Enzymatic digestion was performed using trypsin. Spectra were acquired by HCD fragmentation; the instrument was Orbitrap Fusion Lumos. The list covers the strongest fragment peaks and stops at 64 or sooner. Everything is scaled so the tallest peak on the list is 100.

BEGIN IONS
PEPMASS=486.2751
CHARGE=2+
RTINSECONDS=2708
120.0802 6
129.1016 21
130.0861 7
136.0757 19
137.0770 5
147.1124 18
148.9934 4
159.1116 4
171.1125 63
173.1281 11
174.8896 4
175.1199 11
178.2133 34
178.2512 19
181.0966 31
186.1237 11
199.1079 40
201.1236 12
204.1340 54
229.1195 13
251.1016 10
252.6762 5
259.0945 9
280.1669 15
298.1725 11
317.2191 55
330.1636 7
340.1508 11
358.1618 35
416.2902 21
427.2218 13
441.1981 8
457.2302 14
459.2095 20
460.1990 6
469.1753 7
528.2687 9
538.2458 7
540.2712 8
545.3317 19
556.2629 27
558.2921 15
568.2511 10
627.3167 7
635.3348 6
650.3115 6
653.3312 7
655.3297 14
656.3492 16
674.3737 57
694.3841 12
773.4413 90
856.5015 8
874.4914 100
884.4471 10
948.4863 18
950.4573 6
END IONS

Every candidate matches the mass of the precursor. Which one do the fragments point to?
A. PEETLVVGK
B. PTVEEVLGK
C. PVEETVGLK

PTVEEVLGK, option B.

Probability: 0.99
What each peak is: 147.11 -> y1 | 204.13 -> y2 | 317.22 -> y3 | 416.29 -> y4 | 545.33 -> y5 | 674.37 -> y6 | 773.44 -> y7 | 874.49 -> y8 | 199.11 -> b2 | 298.17 -> b3 | 427.22 -> b4 | 556.26 -> b5 | 655.33 -> b6 | 129.10 -> y1-H2O | 130.09 -> y1-NH3 | 186.12 -> y2-H2O | 181.10 -> b2-H2O | 280.17 -> b3-H2O | 538.25 -> b5-H2O | 171.11 -> a2 | 528.27 -> a5 | 173.13 -> int(TV-CO) | 201.12 -> int(TV) | 229.12 -> int(VE) | 259.09 -> int(EE) | 340.15 -> int(VEE-H2O) | 358.16 -> int(VEE) | 457.23 -> int(VEEV) | 459.21 -> int(TVEE)